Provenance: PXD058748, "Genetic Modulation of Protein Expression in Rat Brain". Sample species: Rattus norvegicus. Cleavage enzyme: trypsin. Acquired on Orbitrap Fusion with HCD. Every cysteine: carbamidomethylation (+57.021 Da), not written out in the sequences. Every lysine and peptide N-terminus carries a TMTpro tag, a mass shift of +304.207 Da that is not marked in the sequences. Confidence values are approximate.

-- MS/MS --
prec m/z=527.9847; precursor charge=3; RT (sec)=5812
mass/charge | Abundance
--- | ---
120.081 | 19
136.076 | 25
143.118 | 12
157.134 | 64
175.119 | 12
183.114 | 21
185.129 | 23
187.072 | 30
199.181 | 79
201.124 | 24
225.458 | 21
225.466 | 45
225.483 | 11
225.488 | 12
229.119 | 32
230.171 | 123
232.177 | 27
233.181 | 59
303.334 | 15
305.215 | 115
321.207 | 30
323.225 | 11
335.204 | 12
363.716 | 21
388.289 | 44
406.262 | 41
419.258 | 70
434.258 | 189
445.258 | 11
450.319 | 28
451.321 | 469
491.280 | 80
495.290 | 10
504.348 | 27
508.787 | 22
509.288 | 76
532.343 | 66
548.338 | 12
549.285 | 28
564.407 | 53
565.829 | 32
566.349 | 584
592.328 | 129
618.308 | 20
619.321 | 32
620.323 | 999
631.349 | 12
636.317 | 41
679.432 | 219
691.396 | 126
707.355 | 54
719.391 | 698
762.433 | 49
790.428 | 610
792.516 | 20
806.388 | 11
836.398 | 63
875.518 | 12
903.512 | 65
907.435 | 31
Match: EGEVAIIDK, confident, 99%
Modified residues: only the fixed ones
Formula: C58[13C]14H122N12[15N]4O22
Monoisotopic mass: 1580.9271 Da
Precursor error: +3.3 ppm
Share of listed intensity explained: 78%
Bond coverage: 8 of 8
Protein match: Connector enhancer of kinase suppressor of ras 2 (Cnksr2, Q9Z1T4)
Residues: 964-972
Protein's organism: Rattus norvegicus
Measured neutral mass: 1580.932 Da
Stretches of unproven order: none
Assigned peaks:
451.321: y1
566.349: y2
679.432: y3
792.516: y4
434.258: b1
491.280: b2
620.323: b3
719.391: b4
790.428: b5
903.512: b6
548.338: y2-H2O
406.262: a1
592.328: a3
691.396: a4
762.433: a5
875.518: a6
157.134: int AI-CO
185.129: int AI
187.072: int GE
201.124: int EV-CO
229.119: int EV
305.215: whole tag